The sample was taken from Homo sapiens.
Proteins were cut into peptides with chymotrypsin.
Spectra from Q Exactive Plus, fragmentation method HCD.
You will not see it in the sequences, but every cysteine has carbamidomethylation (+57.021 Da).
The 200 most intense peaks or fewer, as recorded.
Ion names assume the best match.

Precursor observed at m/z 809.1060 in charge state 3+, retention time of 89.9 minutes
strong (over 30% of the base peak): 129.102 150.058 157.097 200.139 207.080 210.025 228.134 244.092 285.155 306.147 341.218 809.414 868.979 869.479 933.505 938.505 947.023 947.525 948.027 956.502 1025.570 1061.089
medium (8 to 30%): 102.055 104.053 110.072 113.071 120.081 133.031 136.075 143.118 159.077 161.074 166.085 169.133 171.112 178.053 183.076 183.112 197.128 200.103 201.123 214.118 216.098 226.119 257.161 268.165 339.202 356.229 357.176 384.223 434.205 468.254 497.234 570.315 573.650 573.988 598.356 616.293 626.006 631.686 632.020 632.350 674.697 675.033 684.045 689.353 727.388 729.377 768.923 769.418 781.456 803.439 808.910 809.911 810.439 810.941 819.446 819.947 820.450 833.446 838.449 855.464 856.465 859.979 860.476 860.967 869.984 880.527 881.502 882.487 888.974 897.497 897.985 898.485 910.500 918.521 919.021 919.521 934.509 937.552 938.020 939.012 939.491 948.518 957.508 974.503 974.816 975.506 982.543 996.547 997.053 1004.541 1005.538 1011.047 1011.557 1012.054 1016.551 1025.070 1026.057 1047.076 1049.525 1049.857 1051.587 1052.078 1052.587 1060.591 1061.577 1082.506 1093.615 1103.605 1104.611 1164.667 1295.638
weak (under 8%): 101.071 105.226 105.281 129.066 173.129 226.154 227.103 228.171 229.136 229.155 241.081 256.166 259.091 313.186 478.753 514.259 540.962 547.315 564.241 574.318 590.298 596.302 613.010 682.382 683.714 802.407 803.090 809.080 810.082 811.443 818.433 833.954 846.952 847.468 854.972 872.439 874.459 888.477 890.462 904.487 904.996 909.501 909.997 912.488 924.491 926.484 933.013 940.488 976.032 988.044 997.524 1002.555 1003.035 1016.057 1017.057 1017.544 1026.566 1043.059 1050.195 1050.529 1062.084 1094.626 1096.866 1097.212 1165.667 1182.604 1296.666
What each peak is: b17++ (947.023) | b17++ isotope (947.525) | y2 (207.080) | b2 (228.134) | y1 (150.058) | b8 (956.502) | int(VG-CO) (129.102) | b15++ isotope (869.479) | b15++ (868.979) | b17++ 2nd isotope (948.027) | b8-H2O (938.505) | y3 (306.147) | a2 (200.139) | int(VG) (157.097) | b20++ isotope (1061.089) | int(GVGA) (285.155) | b3 (341.218) | b19++ isotope (1025.570) | b20++ (1060.591) | b14++ (819.446) | b19++ (1025.070) | b7 (855.464) | b16++ (918.521) | b15++ 2nd isotope (869.984) | b8 isotope (957.508) | int(GVG) (214.118) | b16++ isotope (919.021) | b14++ isotope (819.947) | b16++ 2nd isotope (919.521) | int(TV-H2O) (183.112) | b15-NH3++ (860.476) | b15-H2O++ (859.979) | b17-H2O++ (938.020) | b20-H2O++ (1051.587) | b13++ (768.923) | b14++ 2nd isotope (820.450) | b7 isotope (856.465) | prec-NH3+++ (803.439) | imm. M (104.053) | b18++ (996.547) | imm. E (102.055) | int(AV-CO) (143.118) | b13++ isotope (769.418) | b6 (727.388) | int(NKI) (356.229) | int(PQNK) (468.254) | int(AV) (171.112) | int(TV) (201.123) | b18++ isotope (997.053) | b19-H2O++ isotope (1016.551) | y5 (434.205) | int(PQ) (226.119) | b5 (598.356) | b16-H2O++ 2nd isotope (910.500) | b8++ (478.753) | b19-H2O++ (1016.057) | y7 (590.298) | b18-NH3++ (988.044) | b4-H2O++ (226.154) | int(VGVG) (313.186) | int(EE-H2O) (241.081) | imm. Q (101.071) | int(GA) (129.066) | y11 (1002.555) | int(EE) (259.091) | b19-H2O++ 2nd isotope (1017.057) | b2 isotope (229.136) | int(TV-CO) (173.129) | y20++ (1043.059) | b16-H2O++ isotope (909.997) | int(VVG) (256.166) | int(PQNKIT) (682.382) | b16-H2O++ (909.501)
Matches:
* NLLKEEQTPQNKITVVGVGAVGM: 0.99
Modified residues: none
Precursor error: -3.5 ppm
Bond coverage: 17 of 22
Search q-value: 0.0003
Protein match: L-lactate dehydrogenase A chain (LDHA, P00338)
Organism: Homo sapiens
Measured neutral mass: 2424.296 Da
Cleavage: one end was not made by the enzyme
Order taken from the database: N1-L2, K4-E5, P9-K12